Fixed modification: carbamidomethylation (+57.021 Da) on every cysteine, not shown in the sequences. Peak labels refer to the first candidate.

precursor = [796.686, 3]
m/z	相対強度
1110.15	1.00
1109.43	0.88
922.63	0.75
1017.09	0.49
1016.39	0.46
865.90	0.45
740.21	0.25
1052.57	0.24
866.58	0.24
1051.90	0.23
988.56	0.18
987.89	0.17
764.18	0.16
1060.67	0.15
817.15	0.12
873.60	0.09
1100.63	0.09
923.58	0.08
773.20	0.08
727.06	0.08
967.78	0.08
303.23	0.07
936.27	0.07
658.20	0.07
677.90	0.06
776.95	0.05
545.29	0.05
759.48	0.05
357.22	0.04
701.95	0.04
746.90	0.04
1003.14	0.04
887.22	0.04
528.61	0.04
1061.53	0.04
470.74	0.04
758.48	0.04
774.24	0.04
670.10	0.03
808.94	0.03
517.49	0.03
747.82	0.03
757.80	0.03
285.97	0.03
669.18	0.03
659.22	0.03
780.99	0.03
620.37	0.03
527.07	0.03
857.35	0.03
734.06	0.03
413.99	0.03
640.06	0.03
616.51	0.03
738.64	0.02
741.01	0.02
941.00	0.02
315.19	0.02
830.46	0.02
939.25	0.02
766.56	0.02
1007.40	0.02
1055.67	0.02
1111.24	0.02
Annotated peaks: b3 at 285.97, y2 at 303.23, b4 at 357.22, y11-H3PO4++ at 620.37, b7 at 658.20, b7 isotope at 659.22, y19+++ or y20-H3PO4+++ at 740.21, precursor-H3PO4+++ at 764.18, b8 at 773.20, b8 isotope at 774.24, y14-H3PO4++ at 817.15, y14++ at 865.90, y15-H3PO4++ at 873.60, y15++ at 922.63, y16++ at 987.89, y17++ at 1016.39, y18++ at 1051.90, y19-H3PO4++ at 1060.67, y19-H2O++ at 1100.63, y19++ at 1109.43, y20-H3PO4++ at 1110.15
Proposed peptides:
#1 AVDAGMLDYDS(+79.97)DDNPIVVDKR | 0.99
Modified residues: phosphorylation on S11
Share of listed intensity explained: 67%
Cleavages seen: 8 of 20
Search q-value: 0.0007
Precursor neutral mass: 2387.036 Da

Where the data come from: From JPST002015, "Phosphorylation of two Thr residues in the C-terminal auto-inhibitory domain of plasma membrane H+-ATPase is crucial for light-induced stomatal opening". The sample was obtained from Arabidopsis thaliana. The study asks how blue light activates the plasma membrane H+-ATPase in Arabidopsis guard cells. Guard cell protoplasts pre-illuminated with red light were given a blue light pulse and sampled before and at timepoints after the pulse for phosphoproteome analysis. Site-directed mutants of AHA1 phosphosites were used to test function. Proteolysis was carried out with trypsin. Spectra were acquired on LTQ Orbitrap. Fragment m/z values are accurate only to about 0.5.